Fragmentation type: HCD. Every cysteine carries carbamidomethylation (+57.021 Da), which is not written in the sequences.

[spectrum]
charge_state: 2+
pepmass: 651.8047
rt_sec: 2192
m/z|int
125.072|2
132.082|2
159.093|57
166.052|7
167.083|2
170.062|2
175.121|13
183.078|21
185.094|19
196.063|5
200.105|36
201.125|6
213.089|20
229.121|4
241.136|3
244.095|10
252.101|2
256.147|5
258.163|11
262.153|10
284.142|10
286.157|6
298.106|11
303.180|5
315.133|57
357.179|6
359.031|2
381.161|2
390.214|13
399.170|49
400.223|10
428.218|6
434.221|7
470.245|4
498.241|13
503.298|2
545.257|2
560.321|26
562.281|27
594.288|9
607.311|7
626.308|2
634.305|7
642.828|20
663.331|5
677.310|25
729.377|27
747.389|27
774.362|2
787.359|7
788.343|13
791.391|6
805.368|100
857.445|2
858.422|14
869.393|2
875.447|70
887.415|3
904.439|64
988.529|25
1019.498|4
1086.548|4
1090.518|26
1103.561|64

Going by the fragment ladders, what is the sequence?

At charge 2+, a precursor m/z of 651.8047 gives a neutral mass of 1301.595 Da.

y ladder (C-terminus first), start = water + proton (19.018):
y1 175.121: +156.103 = R
y2 303.180: +128.059 = Q
y3 434.221: +131.041 = M
y4 562.281: +128.060 = Q
y5 677.310: +115.029 = D
y6 805.368: +128.058 = Q
y7 904.439: +99.071 = V
y8 1090.518: +186.079 = W
The whole peptide (MH+) lies 212.08 above the last y ion, matching a gap that could be D + P

In the b series, reading runs from the N-terminus and begins at a proton (1.007):
b2 213.089: +212.082 = a gap that could be D + P
b3 399.170: +186.081 = W
b4 498.241: +99.071 = V
b(n) 869.393: +371.152 = a gap, left open
Subtract the last b ion from the whole peptide (MH+, less water): 415.20 = a gap, left open

From these steps alone: [212.082]WVQDQMQR.

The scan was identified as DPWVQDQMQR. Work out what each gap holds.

Gap 212.082 -> DP (212.080)
Whole peptide: calculated 1301.582 Da, measured 1301.595.

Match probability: 0.99
Ion assignments: 175.121 y1; 303.180 y2; 434.221 y3; 562.281 y4; 677.310 y5; 805.368 y6; 904.439 y7; 1090.518 y8; 594.288 y9^2; 213.089 b2; 399.170 b3; 498.241 b4; 869.393 b7; 286.157 y2-NH3; 545.257 y4-NH3; 787.359 y6-H2O; 788.343 y6-NH3; 887.415 y7-NH3; 381.161 b3-H2O; 185.094 a2; 470.245 a4; 244.095 internal QD; 256.147 internal PW-CO; 284.142 internal PW; 159.093 imm. W